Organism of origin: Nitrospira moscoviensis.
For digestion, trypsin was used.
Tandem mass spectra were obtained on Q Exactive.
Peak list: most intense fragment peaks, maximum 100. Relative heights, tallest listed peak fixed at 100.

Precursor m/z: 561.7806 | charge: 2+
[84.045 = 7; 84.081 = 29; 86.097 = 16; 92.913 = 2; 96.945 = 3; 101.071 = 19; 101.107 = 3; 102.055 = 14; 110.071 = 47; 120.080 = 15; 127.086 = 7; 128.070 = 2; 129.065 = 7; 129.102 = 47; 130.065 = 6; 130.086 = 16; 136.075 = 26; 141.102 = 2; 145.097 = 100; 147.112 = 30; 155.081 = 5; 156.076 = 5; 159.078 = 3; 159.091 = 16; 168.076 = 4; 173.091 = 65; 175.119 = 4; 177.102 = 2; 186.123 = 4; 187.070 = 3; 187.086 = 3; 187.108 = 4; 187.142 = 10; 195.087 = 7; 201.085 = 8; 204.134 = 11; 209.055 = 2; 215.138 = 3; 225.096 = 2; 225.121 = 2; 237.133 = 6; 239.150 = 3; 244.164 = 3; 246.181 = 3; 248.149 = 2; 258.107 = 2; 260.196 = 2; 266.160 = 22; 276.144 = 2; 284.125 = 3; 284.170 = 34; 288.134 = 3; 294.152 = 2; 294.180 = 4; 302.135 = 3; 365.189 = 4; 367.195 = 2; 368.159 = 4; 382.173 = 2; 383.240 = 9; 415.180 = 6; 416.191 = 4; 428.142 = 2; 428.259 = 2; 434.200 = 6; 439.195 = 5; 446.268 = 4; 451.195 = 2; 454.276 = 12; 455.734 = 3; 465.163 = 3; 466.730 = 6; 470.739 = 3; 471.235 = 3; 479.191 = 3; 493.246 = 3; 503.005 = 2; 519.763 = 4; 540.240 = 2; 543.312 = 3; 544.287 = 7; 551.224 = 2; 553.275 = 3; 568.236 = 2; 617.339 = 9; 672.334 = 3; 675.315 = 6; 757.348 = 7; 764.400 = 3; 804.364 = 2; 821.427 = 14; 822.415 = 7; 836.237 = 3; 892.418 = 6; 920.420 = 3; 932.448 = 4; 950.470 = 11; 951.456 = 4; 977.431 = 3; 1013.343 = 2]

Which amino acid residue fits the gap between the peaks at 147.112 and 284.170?
Subtraction gives 137.058, which matches the residue mass of histidine (H) (137.059).

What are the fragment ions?
84.045 imm E-H2O; 84.081 imm K-NH3; 101.107 imm K; 102.055 imm E; 110.071 imm H; 120.080 imm F; 129.102 y1-H2O; 130.086 y1-NH3; 136.075 imm Y; 145.097 a2; 147.112 y1; 155.081 b2-H2O; 173.091 b2; 187.070 EG internal; 201.085 AE internal; 237.133 VH internal; 258.107 AEG internal; 266.160 y2-H2O; 284.125 b3-H2O; 284.170 y2; 302.135 b3; 368.159 GFY internal; 382.173 FYA internal; 383.240 y3; 439.195 GFYA internal; 454.276 y4; 466.730 y8-H2O²⁺; 471.235 YAVH internal; 617.339 y5; 764.400 y6; 821.427 y7; 950.470 y8

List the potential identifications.
TAEGFYAVHK
ID confidence: confident, 99%

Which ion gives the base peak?
Identity of m/z 145.097: a2 - the first 2 residues (TA), charge 1+, minus CO.

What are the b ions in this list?
b2 and b3.